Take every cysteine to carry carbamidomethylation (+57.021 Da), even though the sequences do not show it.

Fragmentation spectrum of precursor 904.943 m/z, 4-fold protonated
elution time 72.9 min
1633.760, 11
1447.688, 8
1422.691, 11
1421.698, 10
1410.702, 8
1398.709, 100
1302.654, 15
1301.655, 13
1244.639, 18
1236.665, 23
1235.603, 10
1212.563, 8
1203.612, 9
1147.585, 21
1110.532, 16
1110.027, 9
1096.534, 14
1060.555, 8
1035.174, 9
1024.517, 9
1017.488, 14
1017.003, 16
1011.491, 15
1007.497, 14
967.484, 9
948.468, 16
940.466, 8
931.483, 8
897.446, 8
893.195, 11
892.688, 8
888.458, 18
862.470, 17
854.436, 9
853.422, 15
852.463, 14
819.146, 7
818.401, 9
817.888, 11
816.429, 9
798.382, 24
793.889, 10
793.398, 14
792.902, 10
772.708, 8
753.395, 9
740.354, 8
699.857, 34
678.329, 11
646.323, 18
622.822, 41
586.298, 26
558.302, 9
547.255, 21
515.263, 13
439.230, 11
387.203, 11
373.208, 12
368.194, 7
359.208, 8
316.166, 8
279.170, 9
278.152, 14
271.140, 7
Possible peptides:
* FPAAQAPDPSETPKIETDHWPGPPSFAVVGPDMK 0.90
Theoretical neutral mass: 3615.7344 Da; Bond coverage: 16 of 33
Interpreted peaks: 271.140 [int(AAQ)], 278.152 [y2], 316.166 [b3], 359.208 [a4], 368.194 [int(PAAQ)], 387.203 [b4], 439.230 [int(PAAQA)], 515.263 [b5], 547.255 [y5], 558.302 [a6], 586.298 [b6], 622.822 [y12^2], 646.323 [y6], 678.329 [b19^3], 699.857 [y14^2], 740.354 [b20^3], 772.708 [b21^3], 792.902 [y15^2], 793.398 [y15^2 isotope], 798.382 [b8], 816.429 [y8], 940.466 [y26^3], 948.468 [b18^2], 1017.003 [b19^2], 1110.027 [b20^2], 1110.532 [b20^2 isotope], 1147.585 [y11], 1212.563 [b12], 1235.603 [b23^2], 1244.639 [y12], 1301.655 [y13], 1302.654 [y13 isotope], 1398.709 [y14]

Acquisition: Sample: Homo sapiens. The sample: strain: U2OS; treatment: hydroxyurea; time: 24 h; extract: His10-SUMO-2 conjugate purification (denaturing). Protease: trypsin. Peptides were fragmented with HCD.